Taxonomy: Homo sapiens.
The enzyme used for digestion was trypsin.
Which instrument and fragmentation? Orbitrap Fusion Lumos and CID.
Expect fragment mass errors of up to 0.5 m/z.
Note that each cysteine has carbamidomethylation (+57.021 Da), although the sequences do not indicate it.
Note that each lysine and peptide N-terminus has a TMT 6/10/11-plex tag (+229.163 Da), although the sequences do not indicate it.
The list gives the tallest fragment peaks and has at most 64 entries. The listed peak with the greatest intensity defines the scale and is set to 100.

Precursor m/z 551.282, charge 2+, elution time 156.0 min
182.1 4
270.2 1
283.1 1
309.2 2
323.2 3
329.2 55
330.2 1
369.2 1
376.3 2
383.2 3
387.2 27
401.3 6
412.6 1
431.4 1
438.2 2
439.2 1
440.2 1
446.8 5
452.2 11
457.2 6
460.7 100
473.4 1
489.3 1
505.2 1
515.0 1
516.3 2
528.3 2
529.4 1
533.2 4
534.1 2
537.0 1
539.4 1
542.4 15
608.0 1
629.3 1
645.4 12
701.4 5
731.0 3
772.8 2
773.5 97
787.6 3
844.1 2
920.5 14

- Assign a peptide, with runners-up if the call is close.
    GNPFQFY | fairly high

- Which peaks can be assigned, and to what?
  y1 (182.1), y2 (329.2), y3 (457.2), y5 (701.4), b2 (401.3), b4 (645.4), b5 (773.5), b6 (920.5), b2-H2O (383.2), p-H2O++ (542.4)

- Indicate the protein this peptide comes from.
  Tyrosyl-DNA phosphodiesterase 1 (TDP1, Q9NUW8), residues 161 to 167.

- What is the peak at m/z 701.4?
  m/z: 701.4 | Ion: y5 | Description: the last 5 residues (PFQFY), charge 1+